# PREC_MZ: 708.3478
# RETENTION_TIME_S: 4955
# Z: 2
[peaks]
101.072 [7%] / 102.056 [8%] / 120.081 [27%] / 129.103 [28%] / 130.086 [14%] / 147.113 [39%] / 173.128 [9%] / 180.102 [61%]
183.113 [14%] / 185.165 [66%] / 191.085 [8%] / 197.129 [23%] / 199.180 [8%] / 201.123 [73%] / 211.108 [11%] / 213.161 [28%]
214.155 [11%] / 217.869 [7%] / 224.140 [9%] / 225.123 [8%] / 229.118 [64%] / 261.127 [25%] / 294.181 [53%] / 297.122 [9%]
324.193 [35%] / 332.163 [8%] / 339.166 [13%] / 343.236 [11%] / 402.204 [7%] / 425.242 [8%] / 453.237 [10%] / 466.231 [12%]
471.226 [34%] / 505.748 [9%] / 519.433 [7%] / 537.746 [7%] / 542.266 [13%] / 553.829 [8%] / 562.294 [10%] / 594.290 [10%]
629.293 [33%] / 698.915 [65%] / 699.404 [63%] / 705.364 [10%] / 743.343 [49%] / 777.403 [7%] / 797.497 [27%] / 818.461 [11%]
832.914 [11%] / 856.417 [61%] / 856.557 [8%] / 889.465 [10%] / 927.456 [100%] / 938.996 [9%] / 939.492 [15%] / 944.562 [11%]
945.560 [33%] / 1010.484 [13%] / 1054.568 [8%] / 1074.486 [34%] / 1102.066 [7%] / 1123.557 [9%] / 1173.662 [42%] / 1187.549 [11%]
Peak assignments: 147.113 is y1, 294.181 is y2, 466.231 is y4, 629.293 is y5, 743.343 is y6, 856.417 is y7, 927.456 is y8, 1074.486 is y9, 537.746 is y9 2+, 594.290 is y10 2+, 229.118 is b2, 129.103 is y1-H2O, 130.086 is y1-NH3, 505.748 is y9-CH4SO 2+, 562.294 is y10-CH4SO 2+, 211.108 is b2-H2O, 324.193 is b3-H2O, 425.242 is b4-CH4SO, 471.226 is b4-H2O, 542.266 is b5-H2O, 102.056 is a1, 201.123 is a2, 185.165 is int. VL-CO, 213.161 is int. VL, 261.127 is int. LM(ox), 332.163 is int. LM(ox)A, 120.081 is imm. F
Sequence: EVLM(ox)ALNYGDFK
ID confidence: 0.99
Modifications: oxidation on M4
Molecular formula: C64H98N14O20S
Precursor error: +0.6 ppm
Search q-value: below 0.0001
Protein: Major biofilm matrix component (tasA, P54507)
Position in protein: 82-93

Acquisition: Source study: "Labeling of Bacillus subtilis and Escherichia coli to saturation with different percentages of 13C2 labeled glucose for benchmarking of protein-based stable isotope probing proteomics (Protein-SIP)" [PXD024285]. Species listed for the study: Escherichia coli and Bacillus subtilis subsp. subtilis 6051-HGW. Sample conditions: strain: ATCC 6051; material: cells; medium: Bacillus minimal medium with glucose; treatment: glucose-2-13C labeling; dose: 0% 13C2 glucose (natural abundance). Enzyme: trypsin. Which instrument and fragmentation? Q Exactive Plus and HCD.